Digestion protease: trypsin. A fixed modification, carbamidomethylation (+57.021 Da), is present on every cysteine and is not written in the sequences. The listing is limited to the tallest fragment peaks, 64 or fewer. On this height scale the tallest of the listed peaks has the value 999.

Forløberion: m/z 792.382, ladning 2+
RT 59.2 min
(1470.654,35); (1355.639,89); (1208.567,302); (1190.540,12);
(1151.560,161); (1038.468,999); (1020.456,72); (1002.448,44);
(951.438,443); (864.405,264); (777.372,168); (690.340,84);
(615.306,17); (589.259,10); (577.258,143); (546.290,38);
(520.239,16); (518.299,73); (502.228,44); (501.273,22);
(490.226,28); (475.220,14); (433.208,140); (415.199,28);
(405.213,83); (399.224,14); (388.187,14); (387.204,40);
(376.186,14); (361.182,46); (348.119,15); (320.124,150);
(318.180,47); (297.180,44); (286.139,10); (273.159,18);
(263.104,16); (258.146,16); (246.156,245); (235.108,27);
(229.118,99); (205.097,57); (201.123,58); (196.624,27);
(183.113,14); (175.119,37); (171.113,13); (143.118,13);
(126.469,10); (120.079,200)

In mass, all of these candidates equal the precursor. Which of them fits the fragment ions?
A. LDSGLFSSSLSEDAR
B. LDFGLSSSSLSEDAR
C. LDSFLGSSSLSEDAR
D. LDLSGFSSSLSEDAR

(B)

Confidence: very strong, 99%
Identified fragments:
| m/z | ion |
|---|---|
| 120.079 | imm(F) |
| 143.118 | int(GL-28) |
| 171.113 | int(GL) |
| 175.119 | y1 |
| 201.123 | a2 |
| 205.097 | int(FG) |
| 229.118 | b2 |
| 235.108 | int(DF-28) |
| 246.156 | y2 |
| 258.146 | int(GLS) |
| 263.104 | int(DF) |
| 318.180 | int(FGL) |
| 320.124 | int(DFG) |
| 361.182 | y3 |
| 376.186 | b3 |
| 405.213 | a4 |
| 415.199 | b4-18 |
| 433.208 | b4 |
| 490.226 | y4 |
| 518.299 | a5 |
| 546.290 | b5 |
| 577.258 | y5 |
| 615.306 | b6-18 |
| 690.340 | y6 |
| 777.372 | y7 |
| 864.405 | y8 |
| 951.438 | y9 |
| 1020.456 | y10-18 |
| 1038.468 | y10 |
| 1151.560 | y11 |
| 1208.567 | y12 |
| 1355.639 | y13 |
| 1470.654 | y14 |